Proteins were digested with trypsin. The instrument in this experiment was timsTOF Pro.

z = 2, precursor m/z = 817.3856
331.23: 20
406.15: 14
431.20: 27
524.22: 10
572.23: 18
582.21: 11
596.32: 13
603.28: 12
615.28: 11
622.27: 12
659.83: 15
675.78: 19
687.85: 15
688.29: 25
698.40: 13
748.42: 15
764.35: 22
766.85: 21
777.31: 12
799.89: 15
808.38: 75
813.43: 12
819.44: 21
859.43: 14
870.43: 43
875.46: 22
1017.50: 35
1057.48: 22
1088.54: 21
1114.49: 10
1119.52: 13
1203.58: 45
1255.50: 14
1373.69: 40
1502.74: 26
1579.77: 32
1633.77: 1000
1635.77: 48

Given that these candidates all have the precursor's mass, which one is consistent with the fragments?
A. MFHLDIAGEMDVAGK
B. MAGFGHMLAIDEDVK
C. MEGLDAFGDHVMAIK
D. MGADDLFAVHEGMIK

C, MEGLDAFGDHVMAIK.

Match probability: 99%
What each peak is: y3+ (331.23), y6+ (698.40), y7+ (813.43), y8+ (870.43), y9+ (1017.50), y10+ (1088.54), y11+ (1203.58), y13+ (1373.69), y14+ (1502.74), b4+ (431.20), precursor-H2O++ (808.38), precursor+ (1633.77)